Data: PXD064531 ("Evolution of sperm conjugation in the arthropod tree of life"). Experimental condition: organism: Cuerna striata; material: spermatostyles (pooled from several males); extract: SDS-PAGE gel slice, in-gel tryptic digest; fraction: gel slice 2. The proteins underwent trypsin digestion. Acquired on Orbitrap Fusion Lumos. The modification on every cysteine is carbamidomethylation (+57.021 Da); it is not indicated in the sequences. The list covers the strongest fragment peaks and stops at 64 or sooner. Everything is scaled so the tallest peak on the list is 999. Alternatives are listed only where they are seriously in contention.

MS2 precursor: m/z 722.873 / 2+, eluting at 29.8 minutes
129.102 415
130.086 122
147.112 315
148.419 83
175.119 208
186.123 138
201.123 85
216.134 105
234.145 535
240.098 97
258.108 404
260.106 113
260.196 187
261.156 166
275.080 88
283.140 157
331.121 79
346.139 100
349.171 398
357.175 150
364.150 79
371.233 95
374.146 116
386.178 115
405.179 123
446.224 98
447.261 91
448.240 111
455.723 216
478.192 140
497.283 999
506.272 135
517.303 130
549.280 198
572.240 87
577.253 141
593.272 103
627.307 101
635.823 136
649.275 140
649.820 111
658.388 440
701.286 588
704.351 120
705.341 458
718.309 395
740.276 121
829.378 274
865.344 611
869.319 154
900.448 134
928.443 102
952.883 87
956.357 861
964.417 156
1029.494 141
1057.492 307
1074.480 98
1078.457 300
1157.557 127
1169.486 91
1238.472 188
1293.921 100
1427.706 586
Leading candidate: NRDEGEKVEQLK
Match confidence: confident, 99%
Mods: none | Molecular formula: C59H101N19O23 | Stretches of unproven order: N1-D3, E4-G5
Fragment matches:
y1-H2O 129.102
y1-NH3 130.086
y1 147.112
y2 260.196
int(VEQ) 357.175
b3 386.178
b8-H2O^2+ 455.723
b5 572.240
b10^2+ 593.272
b11^2+ 649.820
b6 701.286
b7 829.378
a8 900.448
b8 928.443
a9 1029.494
b9 1057.492
y10-NH3 1157.557